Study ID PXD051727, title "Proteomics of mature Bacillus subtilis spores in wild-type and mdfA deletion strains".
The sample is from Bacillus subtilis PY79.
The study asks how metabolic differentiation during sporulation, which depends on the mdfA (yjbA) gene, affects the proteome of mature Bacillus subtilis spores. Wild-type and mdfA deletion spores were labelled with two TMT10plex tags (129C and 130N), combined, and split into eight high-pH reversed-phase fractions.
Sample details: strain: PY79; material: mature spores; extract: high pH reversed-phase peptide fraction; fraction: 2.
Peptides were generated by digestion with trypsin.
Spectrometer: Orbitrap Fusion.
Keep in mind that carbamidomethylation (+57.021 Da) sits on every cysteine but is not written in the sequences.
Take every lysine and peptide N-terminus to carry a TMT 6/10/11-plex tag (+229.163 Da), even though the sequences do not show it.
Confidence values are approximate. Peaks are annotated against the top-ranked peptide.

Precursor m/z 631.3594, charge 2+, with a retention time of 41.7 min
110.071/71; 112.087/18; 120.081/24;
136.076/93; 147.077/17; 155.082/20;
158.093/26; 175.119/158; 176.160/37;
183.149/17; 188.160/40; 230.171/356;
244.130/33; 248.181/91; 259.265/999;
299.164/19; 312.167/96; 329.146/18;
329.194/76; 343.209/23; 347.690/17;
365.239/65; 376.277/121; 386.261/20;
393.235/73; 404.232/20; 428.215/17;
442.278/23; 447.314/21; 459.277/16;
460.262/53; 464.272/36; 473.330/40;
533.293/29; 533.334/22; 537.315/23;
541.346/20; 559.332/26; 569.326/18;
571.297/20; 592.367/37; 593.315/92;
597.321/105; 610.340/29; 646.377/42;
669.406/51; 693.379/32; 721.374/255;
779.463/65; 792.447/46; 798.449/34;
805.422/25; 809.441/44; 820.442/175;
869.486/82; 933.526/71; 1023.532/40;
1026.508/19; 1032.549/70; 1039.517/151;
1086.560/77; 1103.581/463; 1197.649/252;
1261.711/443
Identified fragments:
* 112.087 = immonium R-17
* 136.076 = immonium Y
* 158.093 = y1-17
* 175.119 = y1
* 230.171 = whole tag
* 312.167 = y3-17
* 329.146 = internal AEQ
* 329.194 = y3
* 365.239 = a1
* 393.235 = b1
* 428.215 = internal AEQV
* 442.278 = y4
* 464.272 = b2
* 541.346 = y5
* 593.315 = b3
* 669.406 = y6
* 693.379 = a4
* 721.374 = b4
* 792.447 = a5
* 798.449 = y7
* 820.442 = b5
* 869.486 = y8
* 933.526 = b6
* 1261.711 = parent
Candidate: YAEQVLPGR (99%)
Modifications: only the fixed ones; Elemental formula: C54[13C]4H93N14[15N]O16; Monoisotopic mass: 1260.7029 Da; Mass error: +1.0 ppm; Explained intensity: 42%; Protein match: Prephenate dehydrogenase (tyrA, A3F3G2); Taxon: Bacillus subtilis; Observed mass: 1260.704 Da